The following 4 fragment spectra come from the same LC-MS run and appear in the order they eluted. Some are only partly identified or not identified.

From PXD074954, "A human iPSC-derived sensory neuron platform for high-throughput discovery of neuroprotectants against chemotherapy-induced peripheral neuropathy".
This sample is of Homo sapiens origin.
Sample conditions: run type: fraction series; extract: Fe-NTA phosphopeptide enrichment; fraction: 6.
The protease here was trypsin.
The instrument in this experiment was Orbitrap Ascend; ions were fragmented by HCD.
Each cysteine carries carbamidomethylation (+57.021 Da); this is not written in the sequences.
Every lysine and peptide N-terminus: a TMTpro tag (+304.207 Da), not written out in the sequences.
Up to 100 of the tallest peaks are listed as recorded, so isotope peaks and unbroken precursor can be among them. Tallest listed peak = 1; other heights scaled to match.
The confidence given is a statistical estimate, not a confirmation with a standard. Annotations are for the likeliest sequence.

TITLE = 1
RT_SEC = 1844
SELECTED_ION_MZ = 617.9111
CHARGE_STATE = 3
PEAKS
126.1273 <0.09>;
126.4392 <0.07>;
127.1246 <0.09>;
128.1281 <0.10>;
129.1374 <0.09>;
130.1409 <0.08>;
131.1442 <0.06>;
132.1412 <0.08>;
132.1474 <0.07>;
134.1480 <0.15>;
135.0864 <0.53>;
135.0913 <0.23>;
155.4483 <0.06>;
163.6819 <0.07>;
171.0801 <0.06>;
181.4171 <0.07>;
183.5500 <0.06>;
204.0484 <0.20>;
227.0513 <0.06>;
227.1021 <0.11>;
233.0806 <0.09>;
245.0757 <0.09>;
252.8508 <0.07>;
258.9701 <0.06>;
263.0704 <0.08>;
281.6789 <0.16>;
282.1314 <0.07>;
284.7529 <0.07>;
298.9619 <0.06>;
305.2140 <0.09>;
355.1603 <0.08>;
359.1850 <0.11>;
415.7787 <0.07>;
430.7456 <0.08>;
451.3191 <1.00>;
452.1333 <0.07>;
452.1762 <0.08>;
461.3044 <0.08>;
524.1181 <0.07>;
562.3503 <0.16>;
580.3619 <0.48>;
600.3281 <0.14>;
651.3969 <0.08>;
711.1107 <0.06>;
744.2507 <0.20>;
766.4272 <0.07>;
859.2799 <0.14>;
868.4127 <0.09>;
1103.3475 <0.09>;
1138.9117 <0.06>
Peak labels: nothing assigned
Best candidate: unknown
Neutral mass: 1850.711 Da

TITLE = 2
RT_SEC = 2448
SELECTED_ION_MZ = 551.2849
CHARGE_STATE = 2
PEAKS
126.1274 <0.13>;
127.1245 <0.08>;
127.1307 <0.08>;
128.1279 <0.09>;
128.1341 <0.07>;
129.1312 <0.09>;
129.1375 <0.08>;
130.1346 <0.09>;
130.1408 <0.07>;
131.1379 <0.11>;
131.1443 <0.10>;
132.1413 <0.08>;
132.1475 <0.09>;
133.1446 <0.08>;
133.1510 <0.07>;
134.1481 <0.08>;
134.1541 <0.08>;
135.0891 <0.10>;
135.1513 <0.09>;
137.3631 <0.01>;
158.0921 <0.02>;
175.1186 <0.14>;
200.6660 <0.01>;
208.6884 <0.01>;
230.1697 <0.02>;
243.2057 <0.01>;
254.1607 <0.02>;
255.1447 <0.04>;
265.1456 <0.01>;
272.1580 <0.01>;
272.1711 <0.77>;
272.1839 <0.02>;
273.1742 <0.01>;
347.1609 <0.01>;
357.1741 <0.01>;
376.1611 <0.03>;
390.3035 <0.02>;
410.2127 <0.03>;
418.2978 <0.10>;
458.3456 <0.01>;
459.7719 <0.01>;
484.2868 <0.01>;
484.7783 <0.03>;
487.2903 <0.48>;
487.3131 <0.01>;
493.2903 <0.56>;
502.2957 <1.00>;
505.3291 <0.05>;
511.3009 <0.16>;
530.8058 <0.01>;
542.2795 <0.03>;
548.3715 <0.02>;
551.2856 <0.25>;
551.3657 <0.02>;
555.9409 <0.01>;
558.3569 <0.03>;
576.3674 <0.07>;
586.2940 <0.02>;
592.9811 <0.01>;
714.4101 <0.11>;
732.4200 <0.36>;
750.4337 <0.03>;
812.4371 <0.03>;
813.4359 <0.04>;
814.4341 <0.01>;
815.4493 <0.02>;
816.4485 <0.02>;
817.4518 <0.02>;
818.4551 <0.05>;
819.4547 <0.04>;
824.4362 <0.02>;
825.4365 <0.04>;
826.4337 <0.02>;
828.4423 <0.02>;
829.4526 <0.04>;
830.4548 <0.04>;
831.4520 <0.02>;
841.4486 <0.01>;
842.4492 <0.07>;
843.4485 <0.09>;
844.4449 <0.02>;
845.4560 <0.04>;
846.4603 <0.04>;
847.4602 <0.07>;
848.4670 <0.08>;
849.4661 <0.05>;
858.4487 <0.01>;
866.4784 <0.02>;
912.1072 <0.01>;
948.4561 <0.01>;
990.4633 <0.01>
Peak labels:
mz,ion
175.1186,y1+ +R
272.1711,y2+ +P
418.2978,b1+ +L
505.3291,b2+ +S
576.3674,b3+ +A
158.0921,y1-NH3+
254.1607,y2-H2O+
255.1447,y2-NH3+
586.2940,y6-H3PO4+
558.3569,b3-H2O+
732.4200,b5-H3PO4+
390.3035,a1+
548.3715,a3+
502.2957,prec-H3PO4++
542.2795,prec-H2O++
551.2856,prec++
126.1274,reporter
127.1245,reporter
127.1307,reporter
128.1279,reporter
128.1341,reporter
129.1312,reporter
129.1375,reporter
130.1346,reporter
130.1408,reporter
131.1379,reporter
131.1443,reporter
132.1413,reporter
132.1475,reporter
133.1446,reporter
133.1510,reporter
134.1481,reporter
134.1541,reporter
135.1513,reporter
273.1742,y2+ isotope
Best candidate: LSASS[Phospho]PR (fairly high)
Modifications: phosphorylation on S5 | Formula: C37[13C]7H78N11[15N]2O17P | Precursor error: +0.1 ppm | Matched intensity: 62% | Neutral mass: 1100.555 Da | Residues the ladder does not order: S4-S5

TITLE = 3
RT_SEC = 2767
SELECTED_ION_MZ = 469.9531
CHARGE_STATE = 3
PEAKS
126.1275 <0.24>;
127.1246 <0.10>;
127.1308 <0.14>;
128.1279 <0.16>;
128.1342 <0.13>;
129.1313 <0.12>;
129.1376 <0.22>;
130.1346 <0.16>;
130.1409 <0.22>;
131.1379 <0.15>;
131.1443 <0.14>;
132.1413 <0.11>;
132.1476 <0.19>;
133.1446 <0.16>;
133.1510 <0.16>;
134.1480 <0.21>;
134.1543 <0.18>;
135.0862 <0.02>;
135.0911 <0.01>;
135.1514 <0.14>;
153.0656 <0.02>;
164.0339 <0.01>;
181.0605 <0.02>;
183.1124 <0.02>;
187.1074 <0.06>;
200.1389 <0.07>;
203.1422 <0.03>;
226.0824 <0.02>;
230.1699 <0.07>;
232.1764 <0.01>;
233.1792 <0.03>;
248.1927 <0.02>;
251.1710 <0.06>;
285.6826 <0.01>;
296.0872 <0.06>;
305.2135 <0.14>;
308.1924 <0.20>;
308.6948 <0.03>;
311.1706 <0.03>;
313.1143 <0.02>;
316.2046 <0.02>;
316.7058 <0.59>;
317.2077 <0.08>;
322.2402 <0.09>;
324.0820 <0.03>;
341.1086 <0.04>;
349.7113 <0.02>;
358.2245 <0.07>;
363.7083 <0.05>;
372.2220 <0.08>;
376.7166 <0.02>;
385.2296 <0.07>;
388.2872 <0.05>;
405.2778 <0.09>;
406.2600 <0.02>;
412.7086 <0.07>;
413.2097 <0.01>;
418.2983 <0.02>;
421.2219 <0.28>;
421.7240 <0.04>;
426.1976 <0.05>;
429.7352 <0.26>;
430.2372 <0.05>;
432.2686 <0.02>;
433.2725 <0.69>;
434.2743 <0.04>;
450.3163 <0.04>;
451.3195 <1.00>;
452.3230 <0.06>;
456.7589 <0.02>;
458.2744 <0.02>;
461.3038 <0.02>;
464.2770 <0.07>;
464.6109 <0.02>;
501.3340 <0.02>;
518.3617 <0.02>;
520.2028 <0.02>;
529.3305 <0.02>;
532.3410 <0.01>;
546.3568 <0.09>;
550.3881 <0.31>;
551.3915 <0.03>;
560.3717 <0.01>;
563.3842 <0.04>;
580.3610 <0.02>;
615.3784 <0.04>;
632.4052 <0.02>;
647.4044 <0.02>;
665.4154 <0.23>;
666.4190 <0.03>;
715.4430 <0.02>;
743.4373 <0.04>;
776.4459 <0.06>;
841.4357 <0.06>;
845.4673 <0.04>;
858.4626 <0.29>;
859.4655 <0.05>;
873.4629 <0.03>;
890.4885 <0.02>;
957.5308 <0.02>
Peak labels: nothing assigned
Best candidate: no peptide assigned
Neutral mass: 1406.837 Da

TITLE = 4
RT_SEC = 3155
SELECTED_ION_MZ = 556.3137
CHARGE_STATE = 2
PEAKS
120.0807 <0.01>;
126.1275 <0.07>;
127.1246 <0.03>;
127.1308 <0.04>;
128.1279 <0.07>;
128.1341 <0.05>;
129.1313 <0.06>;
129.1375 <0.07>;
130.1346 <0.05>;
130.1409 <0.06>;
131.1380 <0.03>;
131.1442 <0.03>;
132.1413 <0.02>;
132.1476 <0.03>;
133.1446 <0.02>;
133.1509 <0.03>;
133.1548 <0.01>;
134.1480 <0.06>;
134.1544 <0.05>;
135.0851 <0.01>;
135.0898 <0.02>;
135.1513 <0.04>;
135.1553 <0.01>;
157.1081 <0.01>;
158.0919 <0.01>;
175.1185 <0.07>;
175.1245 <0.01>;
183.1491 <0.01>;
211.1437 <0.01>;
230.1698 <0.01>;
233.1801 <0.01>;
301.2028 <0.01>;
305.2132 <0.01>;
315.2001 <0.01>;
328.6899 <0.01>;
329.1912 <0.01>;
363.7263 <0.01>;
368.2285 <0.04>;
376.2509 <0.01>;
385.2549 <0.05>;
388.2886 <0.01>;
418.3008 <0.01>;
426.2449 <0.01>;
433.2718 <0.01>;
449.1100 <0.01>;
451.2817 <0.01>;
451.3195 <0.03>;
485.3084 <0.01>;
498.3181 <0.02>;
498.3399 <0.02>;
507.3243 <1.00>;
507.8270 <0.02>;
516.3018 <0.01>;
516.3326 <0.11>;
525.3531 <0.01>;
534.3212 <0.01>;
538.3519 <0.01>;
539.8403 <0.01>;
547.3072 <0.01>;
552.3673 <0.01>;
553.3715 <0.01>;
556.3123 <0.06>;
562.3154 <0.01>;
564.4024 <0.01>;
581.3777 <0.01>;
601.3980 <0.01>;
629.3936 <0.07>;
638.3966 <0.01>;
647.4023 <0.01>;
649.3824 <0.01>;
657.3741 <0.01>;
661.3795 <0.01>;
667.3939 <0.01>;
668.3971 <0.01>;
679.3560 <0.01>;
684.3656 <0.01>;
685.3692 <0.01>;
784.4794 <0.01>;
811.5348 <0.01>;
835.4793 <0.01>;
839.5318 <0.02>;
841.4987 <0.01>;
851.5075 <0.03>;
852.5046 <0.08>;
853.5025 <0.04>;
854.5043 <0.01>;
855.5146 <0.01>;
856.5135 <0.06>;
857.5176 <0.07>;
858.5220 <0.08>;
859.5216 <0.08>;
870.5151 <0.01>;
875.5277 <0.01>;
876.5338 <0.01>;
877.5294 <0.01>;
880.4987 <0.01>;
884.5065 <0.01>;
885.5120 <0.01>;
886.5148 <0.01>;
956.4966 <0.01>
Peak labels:
mz,ion
175.1185,y1+ +R
385.2549,y3+ +PL
498.3399,y4+ +L
679.3560,y5+ +T[Phospho]
376.2509,b1+ +A
433.2718,b2+ +G
157.1081,y1-H2O+
158.0919,y1-NH3+
368.2285,y3-NH3+
581.3777,y5-H3PO4+
638.3966,y6-H3PO4+
516.3018,b3-H3PO4+
629.3936,b4-H3PO4+
839.5318,b6-H3PO4+
507.3243,prec-H3PO4++
547.3072,prec-H2O++
556.3123,prec++
183.1491,internal-LP-CO
211.1437,internal-LP
305.2132,intact tag
126.1275,reporter
127.1246,reporter
127.1308,reporter
128.1279,reporter
128.1341,reporter
129.1313,reporter
129.1375,reporter
130.1346,reporter
130.1409,reporter
131.1380,reporter
131.1442,reporter
132.1413,reporter
132.1476,reporter
133.1446,reporter
133.1509,reporter
133.1548,reporter
134.1480,reporter
134.1544,reporter
135.1513,reporter
135.1553,reporter
507.8270,prec-H3PO4++ isotope
Best candidate: AGT[Phospho]LPLR (medium)
Neutral mass: 1110.613 Da